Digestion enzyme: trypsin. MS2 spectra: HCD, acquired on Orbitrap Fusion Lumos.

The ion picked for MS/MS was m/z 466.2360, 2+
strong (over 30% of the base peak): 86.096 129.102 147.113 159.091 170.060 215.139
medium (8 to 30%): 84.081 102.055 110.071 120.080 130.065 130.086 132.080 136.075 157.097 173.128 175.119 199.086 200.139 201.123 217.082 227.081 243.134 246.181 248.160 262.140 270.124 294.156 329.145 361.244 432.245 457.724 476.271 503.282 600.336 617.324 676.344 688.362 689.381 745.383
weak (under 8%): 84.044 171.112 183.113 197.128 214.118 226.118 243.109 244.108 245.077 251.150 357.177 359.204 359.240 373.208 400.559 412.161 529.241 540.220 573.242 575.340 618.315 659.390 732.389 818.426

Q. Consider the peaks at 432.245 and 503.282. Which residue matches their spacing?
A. The distance between the peaks is 71.037, which fits the residue mass of alanine (A), 71.037.

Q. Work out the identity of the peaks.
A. 84.08 is immonium K-NH3; 86.10 is immonium L/I; 129.10 is y1-H2O; 130.09 is y1-NH3; 147.11 is y1; 159.09 is immonium W; 243.11 is GAN internal; 244.11 is b2; 262.14 is y2; 357.18 is AGLD internal; 412.16 is b4-NH3; 432.25 is y4; 457.72 is p-NH3^2; 503.28 is y5; 540.22 is b6-NH3; 617.32 is y6; 688.36 is y7; 745.38 is y8

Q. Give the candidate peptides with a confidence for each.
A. WGANAGLDK (very strong)